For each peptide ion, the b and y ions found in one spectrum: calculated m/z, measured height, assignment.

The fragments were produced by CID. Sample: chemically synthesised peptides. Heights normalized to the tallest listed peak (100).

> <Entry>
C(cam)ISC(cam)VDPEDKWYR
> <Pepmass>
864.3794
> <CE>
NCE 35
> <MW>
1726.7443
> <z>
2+
│ mz │ I % │ assignment │
│ 274.12 │ 3 │ b2 │
│ 338.18 │ 3 │ y2 │
│ 361.15 │ 3 │ b3 │
│ 448.72 │ 1 │ y6++ │
│ 497.24 │ 2 │ y7++ │
│ 521.18 │ 2 │ b4 │
│ 524.26 │ 6 │ y3 │
│ 554.76 │ 1 │ y8++ │
│ 604.29 │ 1 │ y9++ │
│ 620.25 │ 4 │ b5 │
│ 652.36 │ 28 │ y4 │
│ 684.31 │ 4 │ y10++ │
│ 727.82 │ 25 │ y11++ │
│ 735.28 │ 24 │ b6 │
│ 767.38 │ 6 │ y5 │
│ 777.32 │ 1 │ b12++ │
│ 784.36 │ 3 │ y12++ │
│ 832.33 │ 3 │ b7 │
│ 896.43 │ 1 │ y6 │
│ 961.38 │ 2 │ b8 │
│ 993.48 │ 100 │ y7 │
│ 1076.40 │ 9 │ b9 │
│ 1108.51 │ 28 │ y8 │
│ 1204.50 │ 1 │ b10 │
│ 1207.57 │ 9 │ y9 │
│ 1367.60 │ 4 │ y10 │
│ 1390.58 │ 3 │ b11 │
│ 1454.64 │ 15 │ y11 │
│ 1553.64 │ 2 │ b12 │
│ 1567.72 │ 1 │ y12 │

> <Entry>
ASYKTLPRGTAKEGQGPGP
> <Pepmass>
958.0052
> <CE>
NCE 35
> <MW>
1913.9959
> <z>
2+
│ mz │ I % │ assignment │
│ 270.14 │ 2 │ y3 │
│ 322.14 │ 1 │ b3 │
│ 327.17 │ 5 │ y4 │
│ 420.71 │ 1 │ y9++ │
│ 450.23 │ 5 │ b4 │
│ 455.22 │ 1 │ y5 │
│ 471.24 │ 1 │ y10++ │
│ 512.25 │ 11 │ y6 │
│ 538.30 │ 1 │ b10++ │
│ 551.28 │ 10 │ b5 │
│ 573.82 │ 1 │ b11++ │
│ 577.80 │ 1 │ y12++ │
│ 626.33 │ 3 │ y13++ │
│ 637.86 │ 3 │ b12++ │
│ 641.29 │ 3 │ y7 │
│ 664.37 │ 23 │ b6 │
│ 682.87 │ 4 │ y14++ │
│ 702.39 │ 2 │ b13++ │
│ 730.90 │ 5 │ b14++ │
│ 733.39 │ 9 │ y15++ │
│ 761.42 │ 2 │ b7 │
│ 769.38 │ 12 │ y8 │
│ 794.93 │ 30 │ b15++ │
│ 797.44 │ 15 │ y16++ │
│ 823.44 │ 40 │ b16++ │
│ 840.42 │ 9 │ y9 │
│ 871.96 │ 9 │ b17++ │
│ 878.97 │ 21 │ y17++ │
│ 900.47 │ 91 │ b18++ │
│ 917.52 │ 16 │ b8 │
│ 922.49 │ 7 │ y18++ │
│ 941.47 │ 4 │ y10 │
│ 974.54 │ 2 │ b9 │
│ 998.49 │ 11 │ y11 │
│ 1075.59 │ 6 │ b10 │
│ 1146.63 │ 20 │ b11 │
│ 1154.59 │ 8 │ y12 │
│ 1251.64 │ 100 │ y13 │
│ 1274.72 │ 38 │ b12 │
│ 1364.73 │ 23 │ y14 │
│ 1403.76 │ 46 │ b13 │
│ 1460.79 │ 12 │ b14 │
│ 1465.78 │ 24 │ y15 │
│ 1588.84 │ 28 │ b15 │
│ 1593.87 │ 1 │ y16 │
│ 1645.87 │ 24 │ b16 │
│ 1843.97 │ 1 │ y18 │

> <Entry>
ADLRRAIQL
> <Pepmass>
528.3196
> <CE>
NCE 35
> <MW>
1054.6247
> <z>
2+
│ mz │ I % │ assignment │
│ 187.07 │ 1 │ b2 │
│ 260.16 │ 1 │ y2 │
│ 300.16 │ 1 │ b3 │
│ 300.70 │ 1 │ y5++ │
│ 306.68 │ 1 │ b5++ │
│ 342.20 │ 1 │ b6++ │
│ 373.24 │ 1 │ y3 │
│ 378.75 │ 7 │ y6++ │
│ 398.74 │ 1 │ b7++ │
│ 435.29 │ 100 │ y7++ │
│ 444.28 │ 1 │ y4 │
│ 456.26 │ 1 │ b4 │
│ 462.77 │ 2 │ b8++ │
│ 492.80 │ 1 │ y8++ │
│ 600.38 │ 1 │ y5 │
│ 612.36 │ 1 │ b5 │
│ 683.39 │ 1 │ b6 │
│ 756.48 │ 1 │ y6 │
│ 796.48 │ 1 │ b7 │
│ 924.54 │ 1 │ b8 │
│ 984.59 │ 1 │ y8 │

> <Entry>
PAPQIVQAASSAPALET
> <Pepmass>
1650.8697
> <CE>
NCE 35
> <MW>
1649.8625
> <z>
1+
│ mz │ I % │ assignment │
│ 507.29 │ 7 │ b5 │
│ 530.28 │ 3 │ y5 │
│ 601.32 │ 1 │ y6 │
│ 606.36 │ 16 │ b6 │
│ 688.35 │ 1 │ y7 │
│ 734.42 │ 19 │ b7 │
│ 775.38 │ 1 │ y8 │
│ 805.46 │ 33 │ b8 │
│ 846.42 │ 3 │ y9 │
│ 876.49 │ 50 │ b9 │
│ 917.46 │ 9 │ y10 │
│ 963.53 │ 34 │ b10 │
│ 1045.52 │ 8 │ y11 │
│ 1050.56 │ 30 │ b11 │
│ 1121.59 │ 100 │ b12 │
│ 1144.58 │ 3 │ y12 │
│ 1218.65 │ 3 │ b13 │
│ 1257.67 │ 1 │ y13 │
│ 1289.68 │ 15 │ b14 │
│ 1385.73 │ 4 │ y14 │
│ 1402.77 │ 42 │ b15 │
│ 1482.78 │ 45 │ y15 │
│ 1531.81 │ 87 │ b16 │
│ 1553.82 │ 1 │ y16 │

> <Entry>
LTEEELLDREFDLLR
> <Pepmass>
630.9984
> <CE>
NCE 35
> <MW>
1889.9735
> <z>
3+
│ mz │ I % │ assignment │
│ 175.12 │ 1 │ y1 │
│ 201.15 │ 1 │ y3++ │
│ 215.14 │ 4 │ b2 │
│ 258.66 │ 1 │ y4++ │
│ 288.20 │ 1 │ y2 │
│ 332.19 │ 1 │ y5++ │
│ 344.18 │ 1 │ b3 │
│ 396.72 │ 1 │ y6++ │
│ 401.29 │ 5 │ y3 │
│ 473.22 │ 1 │ b4 │
│ 474.77 │ 4 │ y7++ │
│ 516.31 │ 5 │ y4 │
│ 532.28 │ 7 │ y8++ │
│ 550.29 │ 5 │ b9++ │
│ 588.82 │ 11 │ y9++ │
│ 602.27 │ 2 │ b5 │
│ 614.81 │ 8 │ b10++ │
│ 645.36 │ 8 │ y10++ │
│ 663.38 │ 6 │ y5 │
│ 688.34 │ 2 │ b11++ │
│ 709.89 │ 9 │ y11++ │
│ 715.35 │ 2 │ b6 │
│ 745.85 │ 2 │ b12++ │
│ 774.41 │ 22 │ y12++ │
│ 792.43 │ 4 │ y6 │
│ 802.40 │ 1 │ b13++ │
│ 828.43 │ 1 │ b7 │
│ 838.93 │ 100 │ y13++ │
│ 889.45 │ 27 │ y14++ │
│ 943.46 │ 1 │ b8 │
│ 948.53 │ 1 │ y7 │
│ 1063.55 │ 1 │ y8 │
│ 1099.56 │ 1 │ b9 │
│ 1228.61 │ 1 │ b10 │
│ 1490.70 │ 1 │ b12 │